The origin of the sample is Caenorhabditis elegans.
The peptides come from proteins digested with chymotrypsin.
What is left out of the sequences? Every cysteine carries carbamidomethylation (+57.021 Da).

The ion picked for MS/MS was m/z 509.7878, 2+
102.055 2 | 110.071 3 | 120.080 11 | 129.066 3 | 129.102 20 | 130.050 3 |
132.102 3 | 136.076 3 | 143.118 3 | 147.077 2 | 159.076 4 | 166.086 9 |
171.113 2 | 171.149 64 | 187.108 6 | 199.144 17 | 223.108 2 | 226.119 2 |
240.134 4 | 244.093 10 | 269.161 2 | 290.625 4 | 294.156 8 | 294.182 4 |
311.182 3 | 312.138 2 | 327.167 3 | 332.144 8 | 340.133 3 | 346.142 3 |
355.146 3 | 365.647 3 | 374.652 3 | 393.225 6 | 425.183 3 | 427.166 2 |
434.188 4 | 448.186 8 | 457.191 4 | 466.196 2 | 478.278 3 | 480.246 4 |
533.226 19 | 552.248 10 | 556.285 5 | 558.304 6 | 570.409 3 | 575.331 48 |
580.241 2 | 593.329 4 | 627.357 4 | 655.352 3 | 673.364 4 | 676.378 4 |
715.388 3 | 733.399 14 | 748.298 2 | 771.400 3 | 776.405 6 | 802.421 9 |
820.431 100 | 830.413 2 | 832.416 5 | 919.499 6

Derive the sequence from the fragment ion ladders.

A neutral mass of 1017.561 Da follows from the precursor at m/z 509.7878 with charge 2+.

y-ion series, C-terminus onward, starting at 19.018 (water plus a proton):
y1 166.086: +147.068 = F
y? 478.278: +312.192 = maybe R + R
y? 575.331: +97.053 = P
y? 676.378: +101.047 = T
y? 733.399: +57.021 = G
y? 820.431: +87.032 = S
y? 919.499: +99.068 = V
The last y ion falls 99.07 short of MH+, which corresponds to V

Sequence with mass gaps: VVSGTP<gap 312.192>F.

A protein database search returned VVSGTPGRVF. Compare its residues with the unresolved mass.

GRV accounts for the 312.192 gap (calc. 312.191).
Whole peptide: calculated 1017.561 Da, measured 1017.561.

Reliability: firm, 99%
Annotated peaks:
120.080 imm(F)
159.076 int(GT)
166.086 y1
171.149 a2
187.108 int(VS)
199.144 b2
311.182 int(PGR)
478.278 y4
558.304 y5-17
575.331 y5
676.378 y6
715.388 y7-18
733.399 y7
802.421 y8-18
820.431 y8
919.499 y9